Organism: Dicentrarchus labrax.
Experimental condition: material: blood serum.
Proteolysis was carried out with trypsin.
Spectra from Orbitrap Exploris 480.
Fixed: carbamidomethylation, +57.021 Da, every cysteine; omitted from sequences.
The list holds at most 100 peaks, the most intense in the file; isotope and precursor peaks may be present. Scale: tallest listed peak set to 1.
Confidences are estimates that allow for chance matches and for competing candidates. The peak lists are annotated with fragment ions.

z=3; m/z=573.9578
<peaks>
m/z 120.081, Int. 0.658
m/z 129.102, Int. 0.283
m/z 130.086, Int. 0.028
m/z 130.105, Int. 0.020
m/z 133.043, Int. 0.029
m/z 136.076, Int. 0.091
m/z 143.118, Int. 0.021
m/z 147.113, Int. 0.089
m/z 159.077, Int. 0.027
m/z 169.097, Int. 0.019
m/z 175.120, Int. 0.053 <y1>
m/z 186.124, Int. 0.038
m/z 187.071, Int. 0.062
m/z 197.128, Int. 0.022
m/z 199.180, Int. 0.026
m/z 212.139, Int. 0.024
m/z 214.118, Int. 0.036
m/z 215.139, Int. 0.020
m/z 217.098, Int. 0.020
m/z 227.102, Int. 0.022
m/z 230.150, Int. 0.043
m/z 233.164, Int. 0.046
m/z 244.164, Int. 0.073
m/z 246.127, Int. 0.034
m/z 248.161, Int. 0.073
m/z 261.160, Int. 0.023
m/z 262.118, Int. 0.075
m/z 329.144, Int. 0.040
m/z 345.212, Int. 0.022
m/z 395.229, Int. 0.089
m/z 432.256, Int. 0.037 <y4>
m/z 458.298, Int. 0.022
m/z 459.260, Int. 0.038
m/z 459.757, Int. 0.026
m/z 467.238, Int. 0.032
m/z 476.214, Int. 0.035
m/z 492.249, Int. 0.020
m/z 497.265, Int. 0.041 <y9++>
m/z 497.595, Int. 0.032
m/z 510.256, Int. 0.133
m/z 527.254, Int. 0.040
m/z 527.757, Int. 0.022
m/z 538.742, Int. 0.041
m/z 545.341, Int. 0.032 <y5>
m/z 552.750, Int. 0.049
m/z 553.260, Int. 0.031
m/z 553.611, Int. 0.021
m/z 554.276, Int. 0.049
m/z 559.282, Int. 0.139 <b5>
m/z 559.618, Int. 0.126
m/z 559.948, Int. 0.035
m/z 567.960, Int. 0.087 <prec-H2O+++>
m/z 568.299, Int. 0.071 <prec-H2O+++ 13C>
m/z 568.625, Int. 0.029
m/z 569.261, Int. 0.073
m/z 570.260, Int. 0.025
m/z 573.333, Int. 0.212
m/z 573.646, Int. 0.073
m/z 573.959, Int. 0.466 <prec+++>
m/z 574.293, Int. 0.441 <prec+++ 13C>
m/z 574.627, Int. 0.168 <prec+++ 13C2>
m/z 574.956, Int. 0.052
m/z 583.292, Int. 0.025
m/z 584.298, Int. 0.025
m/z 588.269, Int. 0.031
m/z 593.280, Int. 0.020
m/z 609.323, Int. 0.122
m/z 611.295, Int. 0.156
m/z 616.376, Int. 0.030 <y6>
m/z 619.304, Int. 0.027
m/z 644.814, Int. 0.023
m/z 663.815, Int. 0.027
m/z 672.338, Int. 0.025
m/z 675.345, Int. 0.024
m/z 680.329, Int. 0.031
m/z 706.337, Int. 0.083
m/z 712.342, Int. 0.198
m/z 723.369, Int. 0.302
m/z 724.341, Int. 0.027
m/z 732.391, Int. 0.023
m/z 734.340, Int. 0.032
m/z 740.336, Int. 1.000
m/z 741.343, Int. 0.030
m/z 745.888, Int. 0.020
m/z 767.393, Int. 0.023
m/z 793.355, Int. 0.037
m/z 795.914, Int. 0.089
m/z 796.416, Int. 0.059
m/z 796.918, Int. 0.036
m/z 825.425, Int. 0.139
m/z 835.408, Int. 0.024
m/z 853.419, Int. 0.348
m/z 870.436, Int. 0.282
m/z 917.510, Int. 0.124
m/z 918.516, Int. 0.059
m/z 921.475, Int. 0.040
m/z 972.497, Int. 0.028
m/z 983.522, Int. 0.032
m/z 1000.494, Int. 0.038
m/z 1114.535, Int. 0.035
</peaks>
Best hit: TETLNPAIPEALAVSR and a calcium ion in place of two protons (+37.947 Da), position not fixed by the fragments
Chance of being right: 0.40
Not ruled out: another sequence or form, 0.60
Precursor neutral mass: 1718.852 Da